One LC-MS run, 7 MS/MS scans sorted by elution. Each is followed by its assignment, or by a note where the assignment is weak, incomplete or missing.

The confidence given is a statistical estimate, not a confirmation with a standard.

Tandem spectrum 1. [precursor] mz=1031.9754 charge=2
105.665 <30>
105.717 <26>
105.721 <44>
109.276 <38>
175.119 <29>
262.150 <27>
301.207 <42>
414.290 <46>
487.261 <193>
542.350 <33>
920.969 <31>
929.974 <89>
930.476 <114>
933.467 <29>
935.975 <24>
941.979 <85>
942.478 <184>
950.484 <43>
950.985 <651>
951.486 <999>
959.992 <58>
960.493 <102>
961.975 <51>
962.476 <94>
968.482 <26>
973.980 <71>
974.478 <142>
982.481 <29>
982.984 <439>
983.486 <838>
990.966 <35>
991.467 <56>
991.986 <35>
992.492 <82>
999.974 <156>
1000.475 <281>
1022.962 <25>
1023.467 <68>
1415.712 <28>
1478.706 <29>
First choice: [+229.1629]-AIQSSM[+15.9949]SSSERS[+79.9663]PGASR
ID confidence: leaning
Not ruled out: [+229.1629]-AIQSSM[+15.9949]SSS[+79.9663]ERSPGASR - doubtful; [+229.1629]-AIQSSM[+15.9949]SS[+79.9663]SERSPGASR - doubtful
The fragments leave the site open.
Ions assigned for the first candidate:
105.665 <30> unassigned
105.717 <26> unassigned
105.721 <44> unassigned
109.276 <38> unassigned
175.119 <29> y1
262.150 <27> y2
301.207 <42> b1
414.290 <46> b2
487.261 <193> y5
542.350 <33> b3
920.969 <31> unassigned
929.974 <89> unassigned
930.476 <114> unassigned
933.467 <29> unassigned
935.975 <24> unassigned
941.979 <85> unassigned
942.478 <184> unassigned
950.484 <43> b7
950.985 <651> unassigned
951.486 <999> unassigned
959.992 <58> unassigned
960.493 <102> unassigned
961.975 <51> unassigned
962.476 <94> unassigned
968.482 <26> unassigned
973.980 <71> unassigned
974.478 <142> unassigned
982.481 <29> unassigned
982.984 <439> precursor-H3PO4++
983.486 <838> precursor-H3PO4++ M+1
990.966 <35> unassigned
991.467 <56> unassigned
991.986 <35> unassigned
992.492 <82> unassigned
999.974 <156> precursor-CH4SO++
1000.475 <281> precursor-CH4SO++ M+1
1022.962 <25> precursor-H2O++
1023.467 <68> precursor-NH3++
1415.712 <28> unassigned
1478.706 <29> b12-H3PO4

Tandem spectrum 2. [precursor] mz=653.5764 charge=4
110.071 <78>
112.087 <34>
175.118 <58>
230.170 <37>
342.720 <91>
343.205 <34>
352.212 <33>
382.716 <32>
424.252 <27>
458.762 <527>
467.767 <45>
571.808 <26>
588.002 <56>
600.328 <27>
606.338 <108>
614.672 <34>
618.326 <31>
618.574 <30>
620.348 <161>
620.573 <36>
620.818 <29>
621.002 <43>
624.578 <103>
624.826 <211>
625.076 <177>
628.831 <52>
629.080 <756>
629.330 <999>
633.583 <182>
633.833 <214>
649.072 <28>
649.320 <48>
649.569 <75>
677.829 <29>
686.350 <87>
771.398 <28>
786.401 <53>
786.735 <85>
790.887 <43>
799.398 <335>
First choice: [+229.1629]-ALNRYS[+79.9663]PENPTSAHHQRPAR
ID confidence: fairly confident
Modified residues: a TMT 6/10/11-plex tag on the N-terminus and phosphorylation on S6; Chemical formula: C105[13C]4H173N37[15N]O35P; Theoretical neutral mass: 2610.2768 Da; Precursor error: -0.1 ppm; Intensity explained: 67%; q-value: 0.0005
Ions assigned:
110.071 <78> immonium H
112.087 <34> immonium R-NH3
175.118 <58> y1
230.170 <37> whole tag
342.720 <91> b4++
343.205 <34> y3
352.212 <33> unassigned
382.716 <32> y6++
424.252 <27> b5++
458.762 <527> b6-H3PO4++
467.767 <45> unassigned
571.808 <26> b8-H3PO4++
588.002 <56> unassigned
600.328 <27> unassigned
606.338 <108> unassigned
614.672 <34> unassigned
618.326 <31> unassigned
618.574 <30> unassigned
620.348 <161> unassigned
620.573 <36> unassigned
620.818 <29> y11-NH3++
621.002 <43> unassigned
624.578 <103> unassigned
624.826 <211> unassigned
625.076 <177> unassigned
628.831 <52> b9-H3PO4++
629.080 <756> precursor-H3PO4++++
629.330 <999> y11++
633.583 <182> unassigned
633.833 <214> unassigned
649.072 <28> precursor-H2O++++
649.320 <48> precursor-NH3++++
649.569 <75> precursor-NH3++++ M+1
677.829 <29> unassigned
686.350 <87> y12++
771.398 <28> b12-H3PO4++
786.401 <53> unassigned
786.735 <85> unassigned
790.887 <43> y14-NH3++
799.398 <335> y14++

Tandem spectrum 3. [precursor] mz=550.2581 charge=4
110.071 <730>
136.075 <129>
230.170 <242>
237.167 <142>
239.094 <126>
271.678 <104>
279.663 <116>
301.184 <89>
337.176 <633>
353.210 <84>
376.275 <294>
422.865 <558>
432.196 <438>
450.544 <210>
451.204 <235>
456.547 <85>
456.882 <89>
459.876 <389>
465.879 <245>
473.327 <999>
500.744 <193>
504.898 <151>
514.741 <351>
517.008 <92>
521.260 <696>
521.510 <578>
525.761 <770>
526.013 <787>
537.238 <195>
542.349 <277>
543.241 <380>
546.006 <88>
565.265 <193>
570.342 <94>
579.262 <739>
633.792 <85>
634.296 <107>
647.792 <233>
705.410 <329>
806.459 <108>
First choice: [+229.1629]-GRDDMSHEHTYS[+79.9663]PK[+229.1629]
ID confidence: confident
Modified residues: a TMT 6/10/11-plex tag on the N-terminus, phosphorylation on S12 and a TMT 6/10/11-plex tag on K14; Chemical formula: C84[13C]8H143N24[15N]2O32PS; Theoretical neutral mass: 2197.0029 Da; Precursor error: +0.2 ppm; Intensity explained: 63%
Ions assigned:
110.071 <730> immonium H
136.075 <129> immonium Y
230.170 <242> whole tag
237.167 <142> y2++
239.094 <126> unassigned
271.678 <104> y3-H3PO4++
279.663 <116> b3++
301.184 <89> unassigned
337.176 <633> b4++
353.210 <84> y4-H3PO4++
376.275 <294> y1
422.865 <558> unassigned
432.196 <438> b9+++
450.544 <210> unassigned
451.204 <235> unassigned
456.547 <85> unassigned
456.882 <89> unassigned
459.876 <389> unassigned
465.879 <245> b10+++
473.327 <999> y2
500.744 <193> unassigned
504.898 <151> unassigned
514.741 <351> b7++
517.008 <92> unassigned
521.260 <696> unassigned
521.510 <578> unassigned
525.761 <770> precursor-H3PO4++++
526.013 <787> precursor-H3PO4++++ M+1
537.238 <195> unassigned
542.349 <277> y3-H3PO4
543.241 <380> unassigned
546.006 <88> unassigned
565.265 <193> unassigned
570.342 <94> unassigned
579.262 <739> b8++
633.792 <85> unassigned
634.296 <107> unassigned
647.792 <233> b9++
705.410 <329> y4-H3PO4
806.459 <108> y5-H3PO4

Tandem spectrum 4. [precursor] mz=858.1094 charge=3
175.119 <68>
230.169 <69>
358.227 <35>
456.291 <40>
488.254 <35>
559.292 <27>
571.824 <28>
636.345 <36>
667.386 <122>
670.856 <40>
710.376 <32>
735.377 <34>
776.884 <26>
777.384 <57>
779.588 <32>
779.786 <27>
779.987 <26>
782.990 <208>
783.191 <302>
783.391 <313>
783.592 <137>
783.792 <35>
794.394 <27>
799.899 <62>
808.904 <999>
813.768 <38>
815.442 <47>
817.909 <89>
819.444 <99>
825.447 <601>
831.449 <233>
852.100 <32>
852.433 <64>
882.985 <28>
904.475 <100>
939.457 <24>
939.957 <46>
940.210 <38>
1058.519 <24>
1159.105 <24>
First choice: [+229.1629]-QSHQPLLRPNNHSS[+79.9663]PNPALR
ID confidence: leaning
Not ruled out: [+229.1629]-QSHQPLLRPNNHS[+79.9663]SPNPALR - doubtful
The fragments leave the site open.
Ions assigned for the first candidate:
175.119 <68> y1
230.169 <69> whole tag
358.227 <35> b1
456.291 <40> y4
488.254 <35> unassigned
559.292 <27> unassigned
571.824 <28> unassigned
636.345 <36> unassigned
667.386 <122> y6
670.856 <40> unassigned
710.376 <32> b4
735.377 <34> unassigned
776.884 <26> unassigned
777.384 <57> unassigned
779.588 <32> unassigned
779.786 <27> unassigned
779.987 <26> unassigned
782.990 <208> unassigned
783.191 <302> unassigned
783.391 <313> unassigned
783.592 <137> unassigned
783.792 <35> unassigned
794.394 <27> unassigned
799.899 <62> unassigned
808.904 <999> unassigned
813.768 <38> unassigned
815.442 <47> unassigned
817.909 <89> unassigned
819.444 <99> unassigned
825.447 <601> precursor-H3PO4+++
831.449 <233> unassigned
852.100 <32> precursor-H2O+++
852.433 <64> precursor-NH3+++
882.985 <28> y16-H3PO4++
904.475 <100> b14-H3PO4++
939.457 <24> unassigned
939.957 <46> unassigned
940.210 <38> unassigned
1058.519 <24> unassigned
1159.105 <24> unassigned

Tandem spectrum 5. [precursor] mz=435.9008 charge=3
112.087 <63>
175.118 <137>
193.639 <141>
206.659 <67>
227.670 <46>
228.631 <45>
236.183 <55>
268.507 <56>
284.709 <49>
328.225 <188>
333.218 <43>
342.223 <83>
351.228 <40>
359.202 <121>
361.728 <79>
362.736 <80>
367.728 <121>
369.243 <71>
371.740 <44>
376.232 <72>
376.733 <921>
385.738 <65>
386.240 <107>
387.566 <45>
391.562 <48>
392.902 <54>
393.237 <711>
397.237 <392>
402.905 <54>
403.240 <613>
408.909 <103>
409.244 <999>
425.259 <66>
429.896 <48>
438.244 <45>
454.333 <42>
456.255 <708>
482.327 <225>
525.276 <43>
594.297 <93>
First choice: [+229.1629]-RIPSS[+79.9663]PPSR
ID confidence: fairly confident
Modified residues: a TMT 6/10/11-plex tag on the N-terminus and phosphorylation on S5; Chemical formula: C50[13C]4H94N16[15N]O18P; Theoretical neutral mass: 1304.6805 Da; Precursor error: +0.1 ppm; Intensity explained: 47%; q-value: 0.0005
Ions assigned:
112.087 <63> immonium R-NH3
175.118 <137> y1
193.639 <141> b1++
206.659 <67> unassigned
227.670 <46> unassigned
228.631 <45> y4++
236.183 <55> unassigned
268.507 <56> unassigned
284.709 <49> unassigned
328.225 <188> unassigned
333.218 <43> b4-H2O++
342.223 <83> b4++
351.228 <40> unassigned
359.202 <121> y3
361.728 <79> unassigned
362.736 <80> unassigned
367.728 <121> unassigned
369.243 <71> unassigned
371.740 <44> unassigned
376.232 <72> unassigned
376.733 <921> b5-H3PO4++
385.738 <65> unassigned
386.240 <107> unassigned
387.566 <45> unassigned
391.562 <48> unassigned
392.902 <54> unassigned
393.237 <711> unassigned
397.237 <392> unassigned
402.905 <54> unassigned
403.240 <613> precursor-H3PO4+++
408.909 <103> unassigned
409.244 <999> unassigned
425.259 <66> b6-H3PO4++
429.896 <48> precursor-H2O+++
438.244 <45> y4-H2O
454.333 <42> unassigned
456.255 <708> y4
482.327 <225> b2-NH3
525.276 <43> y5-H3PO4
594.297 <93> unassigned

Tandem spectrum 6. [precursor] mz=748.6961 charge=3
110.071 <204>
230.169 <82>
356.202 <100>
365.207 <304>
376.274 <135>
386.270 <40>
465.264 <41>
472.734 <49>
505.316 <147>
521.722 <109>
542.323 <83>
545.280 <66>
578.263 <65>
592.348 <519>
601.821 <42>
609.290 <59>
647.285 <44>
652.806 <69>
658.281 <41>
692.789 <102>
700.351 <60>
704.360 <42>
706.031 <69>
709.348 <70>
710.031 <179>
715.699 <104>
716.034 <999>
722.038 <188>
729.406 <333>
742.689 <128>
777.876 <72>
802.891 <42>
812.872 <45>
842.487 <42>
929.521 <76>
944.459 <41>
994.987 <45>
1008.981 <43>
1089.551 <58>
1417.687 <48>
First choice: [+229.1629]-RSS[+79.9663]GSEEIC[+57.0215]SLHSEK[+229.1629]
ID confidence: tentative
Not ruled out: [+229.1629]-RS[+79.9663]SGSEEIC[+57.0215]SLHSEK[+229.1629] - doubtful; [+229.1629]-RSSGS[+79.9663]EEIC[+57.0215]SLHSEK[+229.1629] - doubtful
The fragments leave the site open.
Ions assigned for the first candidate:
110.071 <204> immonium H
230.169 <82> whole tag
356.202 <100> y4-H2O++
365.207 <304> y4++
376.274 <135> y1
386.270 <40> b1
465.264 <41> y6++
472.734 <49> b7-H3PO4++
505.316 <147> y2
521.722 <109> b7++
542.323 <83> b3-H3PO4
545.280 <66> y7++
578.263 <65> b8++
592.348 <519> y3
601.821 <42> y8++
609.290 <59> b9-H3PO4++
647.285 <44> unassigned
652.806 <69> b10-H3PO4++
658.281 <41> b9++
692.789 <102> b10-H2O++
700.351 <60> unassigned
704.360 <42> unassigned
706.031 <69> unassigned
709.348 <70> b11-H3PO4++
710.031 <179> unassigned
715.699 <104> unassigned
716.034 <999> precursor-H3PO4+++
722.038 <188> unassigned
729.406 <333> y4
742.689 <128> precursor-H2O+++
777.876 <72> b12-H3PO4++
802.891 <42> y12++
812.872 <45> unassigned
842.487 <42> y5
929.521 <76> y6
944.459 <41> b7-H3PO4
994.987 <45> unassigned
1008.981 <43> unassigned
1089.551 <58> y7
1417.687 <48> b11-H3PO4

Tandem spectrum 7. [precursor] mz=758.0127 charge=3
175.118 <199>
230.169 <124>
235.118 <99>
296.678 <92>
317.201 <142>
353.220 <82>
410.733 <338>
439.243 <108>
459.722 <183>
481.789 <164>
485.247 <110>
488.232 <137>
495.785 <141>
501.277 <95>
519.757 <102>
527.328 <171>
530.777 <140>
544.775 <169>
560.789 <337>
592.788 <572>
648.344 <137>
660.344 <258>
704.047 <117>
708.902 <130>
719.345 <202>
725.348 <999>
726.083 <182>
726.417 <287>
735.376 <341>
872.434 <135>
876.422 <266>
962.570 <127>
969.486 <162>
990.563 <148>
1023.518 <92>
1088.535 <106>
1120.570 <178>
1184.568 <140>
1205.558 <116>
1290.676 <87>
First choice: [+229.1629]-SPSSSSGGPYS[+79.9663]PHSFASPAR
ID confidence: fairly confident
Modified residues: a TMT 6/10/11-plex tag on the N-terminus and phosphorylation on S11; Chemical formula: C92[13C]4H144N26[15N]O35P; Theoretical neutral mass: 2271.0160 Da; Precursor error: +0.1 ppm; Intensity explained: 37%
Ions assigned:
175.118 <199> y1
230.169 <124> whole tag
235.118 <99> unassigned
296.678 <92> unassigned
317.201 <142> b1
353.220 <82> unassigned
410.733 <338> unassigned
439.243 <108> unassigned
459.722 <183> unassigned
481.789 <164> unassigned
485.247 <110> y9++
488.232 <137> unassigned
495.785 <141> unassigned
501.277 <95> unassigned
519.757 <102> y10-H3PO4++
527.328 <171> unassigned
530.777 <140> unassigned
544.775 <169> unassigned
560.789 <337> unassigned
592.788 <572> unassigned
648.344 <137> y6
660.344 <258> unassigned
704.047 <117> unassigned
708.902 <130> unassigned
719.345 <202> unassigned
725.348 <999> precursor-H3PO4+++
726.083 <182> unassigned
726.417 <287> unassigned
735.376 <341> y7
872.434 <135> y8
876.422 <266> b8
962.570 <127> unassigned
969.486 <162> y9
990.563 <148> unassigned
1023.518 <92> unassigned
1088.535 <106> unassigned
1120.570 <178> unassigned
1184.568 <140> unassigned
1205.558 <116> b11-H3PO4
1290.676 <87> unassigned

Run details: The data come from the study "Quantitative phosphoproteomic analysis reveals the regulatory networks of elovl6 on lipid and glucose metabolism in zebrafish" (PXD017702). The material is from Danio rerio. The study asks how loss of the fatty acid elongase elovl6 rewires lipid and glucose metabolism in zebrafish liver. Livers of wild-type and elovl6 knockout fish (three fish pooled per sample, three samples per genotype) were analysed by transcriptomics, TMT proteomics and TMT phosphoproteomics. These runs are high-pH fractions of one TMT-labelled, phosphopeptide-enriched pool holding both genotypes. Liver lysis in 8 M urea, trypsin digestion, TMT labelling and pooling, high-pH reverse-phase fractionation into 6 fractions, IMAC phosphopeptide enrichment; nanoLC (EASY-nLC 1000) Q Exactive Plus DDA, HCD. Sample details: material: liver; extract: IMAC phosphopeptide enrichment; tmt mix: wild type and elovl6 knockout livers. The digestion used trypsin. Tandem mass spectra were obtained on Q Exactive Plus by means of HCD fragmentation.